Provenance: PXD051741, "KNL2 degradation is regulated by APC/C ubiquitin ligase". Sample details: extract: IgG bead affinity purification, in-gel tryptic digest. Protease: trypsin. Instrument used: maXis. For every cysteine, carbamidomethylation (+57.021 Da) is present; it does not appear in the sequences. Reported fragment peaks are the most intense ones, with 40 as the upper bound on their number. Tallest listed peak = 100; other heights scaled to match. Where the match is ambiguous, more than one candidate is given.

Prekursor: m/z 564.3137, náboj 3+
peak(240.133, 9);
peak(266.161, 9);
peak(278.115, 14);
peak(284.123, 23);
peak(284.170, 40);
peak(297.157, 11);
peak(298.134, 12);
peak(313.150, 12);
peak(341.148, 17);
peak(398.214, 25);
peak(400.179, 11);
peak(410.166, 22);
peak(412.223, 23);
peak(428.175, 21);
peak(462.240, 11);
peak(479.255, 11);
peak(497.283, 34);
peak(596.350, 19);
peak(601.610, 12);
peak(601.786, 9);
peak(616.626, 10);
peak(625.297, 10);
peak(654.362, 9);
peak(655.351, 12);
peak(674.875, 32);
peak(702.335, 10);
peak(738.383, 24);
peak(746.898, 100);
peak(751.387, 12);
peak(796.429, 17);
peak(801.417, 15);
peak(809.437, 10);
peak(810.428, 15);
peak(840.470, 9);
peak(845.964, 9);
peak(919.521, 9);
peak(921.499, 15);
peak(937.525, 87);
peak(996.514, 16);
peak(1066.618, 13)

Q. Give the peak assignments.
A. 746.898: y14++, 937.525: y8+, 284.170: y2+, 497.283: y4+, 674.875: y12++, 398.214: y3+, 738.383: y14-NH3++, 412.223: y7-NH3++, 284.123: PGE internal, 596.350: y5+, 796.429: y15++, 479.255: b6-H2O+, 845.964: prec++, 654.362: PMIVVN internal, 266.161: y2-H2O+, 840.470: y7+

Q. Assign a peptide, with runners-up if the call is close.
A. VVSGPGEKPMIVVNHK, 99%

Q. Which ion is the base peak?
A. m/z 746.898 corresponds to y14++, i.e. the last 14 residues (SGPGEKPMIVVNHK), charge 2+.

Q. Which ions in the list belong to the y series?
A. y2, y3, y4, y5, y7, y8, y12, y14 and y15.